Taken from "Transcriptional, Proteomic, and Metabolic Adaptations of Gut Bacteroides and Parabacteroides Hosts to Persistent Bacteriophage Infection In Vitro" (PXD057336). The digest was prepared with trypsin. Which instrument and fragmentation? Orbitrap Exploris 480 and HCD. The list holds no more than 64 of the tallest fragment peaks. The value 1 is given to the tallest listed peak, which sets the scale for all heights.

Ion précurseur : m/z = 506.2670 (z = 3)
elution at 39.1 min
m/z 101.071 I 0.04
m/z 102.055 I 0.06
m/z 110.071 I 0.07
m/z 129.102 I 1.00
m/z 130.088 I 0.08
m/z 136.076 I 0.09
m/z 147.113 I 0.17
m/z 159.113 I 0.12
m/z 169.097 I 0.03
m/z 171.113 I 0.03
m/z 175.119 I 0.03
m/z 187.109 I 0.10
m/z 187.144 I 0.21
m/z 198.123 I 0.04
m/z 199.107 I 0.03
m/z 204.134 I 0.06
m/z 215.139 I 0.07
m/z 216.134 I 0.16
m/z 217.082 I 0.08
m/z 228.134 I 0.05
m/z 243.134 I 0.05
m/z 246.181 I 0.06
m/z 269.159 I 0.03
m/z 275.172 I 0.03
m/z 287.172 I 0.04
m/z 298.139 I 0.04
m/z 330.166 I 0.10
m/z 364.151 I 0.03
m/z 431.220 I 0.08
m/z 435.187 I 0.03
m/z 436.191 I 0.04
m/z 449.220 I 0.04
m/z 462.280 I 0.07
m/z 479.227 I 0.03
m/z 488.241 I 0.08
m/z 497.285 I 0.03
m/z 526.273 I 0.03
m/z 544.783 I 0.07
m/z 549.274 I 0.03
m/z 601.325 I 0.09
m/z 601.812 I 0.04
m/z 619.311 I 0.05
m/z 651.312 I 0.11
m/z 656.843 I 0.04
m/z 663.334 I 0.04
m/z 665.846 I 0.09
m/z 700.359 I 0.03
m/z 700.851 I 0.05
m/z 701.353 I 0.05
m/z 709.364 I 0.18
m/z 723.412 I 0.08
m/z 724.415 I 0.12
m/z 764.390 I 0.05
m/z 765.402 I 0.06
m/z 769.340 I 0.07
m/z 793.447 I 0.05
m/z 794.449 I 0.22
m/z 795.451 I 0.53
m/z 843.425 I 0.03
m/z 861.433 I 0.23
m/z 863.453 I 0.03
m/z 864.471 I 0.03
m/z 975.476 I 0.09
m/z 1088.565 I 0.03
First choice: VSELLNPTHNHAGK
Assignment confidence: very high
Runners-up: none
Error: -0.1 ppm; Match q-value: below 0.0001
Peak labels:
m/z 101.071 I 0.04 none
m/z 102.055 I 0.06 immonium E
m/z 110.071 I 0.07 immonium H
m/z 129.102 I 1.00 y1-H2O
m/z 130.088 I 0.08 y1-NH3
m/z 136.076 I 0.09 none
m/z 147.113 I 0.17 y1
m/z 159.113 I 0.12 a2
m/z 169.097 I 0.03 b2-H2O
m/z 171.113 I 0.03 none
m/z 175.119 I 0.03 none
m/z 187.109 I 0.10 b2
m/z 187.144 I 0.21 none
m/z 198.123 I 0.04 none
m/z 199.107 I 0.03 none
m/z 204.134 I 0.06 y2
m/z 215.139 I 0.07 none
m/z 216.134 I 0.16 none
m/z 217.082 I 0.08 none
m/z 228.134 I 0.05 none
m/z 243.134 I 0.05 none
m/z 246.181 I 0.06 none
m/z 269.159 I 0.03 none
m/z 275.172 I 0.03 y3
m/z 287.172 I 0.04 none
m/z 298.139 I 0.04 b3-H2O
m/z 330.166 I 0.10 internal SEL
m/z 364.151 I 0.03 none
m/z 431.220 I 0.08 y8 2+
m/z 435.187 I 0.03 none
m/z 436.191 I 0.04 none
m/z 449.220 I 0.04 none
m/z 462.280 I 0.07 none
m/z 479.227 I 0.03 none
m/z 488.241 I 0.08 y9 2+
m/z 497.285 I 0.03 none
m/z 526.273 I 0.03 y5
m/z 544.783 I 0.07 y10 2+
m/z 549.274 I 0.03 none
m/z 601.325 I 0.09 y11 2+
m/z 601.812 I 0.04 none
m/z 619.311 I 0.05 none
m/z 651.312 I 0.11 none
m/z 656.843 I 0.04 y12-H2O 2+
m/z 663.334 I 0.04 y6
m/z 665.846 I 0.09 y12 2+
m/z 700.359 I 0.03 y13-H2O 2+
m/z 700.851 I 0.05 y13-NH3 2+
m/z 701.353 I 0.05 y13-NH3 2+ isotope
m/z 709.364 I 0.18 y13 2+
m/z 723.412 I 0.08 none
m/z 724.415 I 0.12 none
m/z 764.390 I 0.05 none
m/z 765.402 I 0.06 none
m/z 769.340 I 0.07 none
m/z 793.447 I 0.05 none
m/z 794.449 I 0.22 none
m/z 795.451 I 0.53 none
m/z 843.425 I 0.03 y8-H2O
m/z 861.433 I 0.23 y8
m/z 863.453 I 0.03 none
m/z 864.471 I 0.03 none
m/z 975.476 I 0.09 y9
m/z 1088.565 I 0.03 y10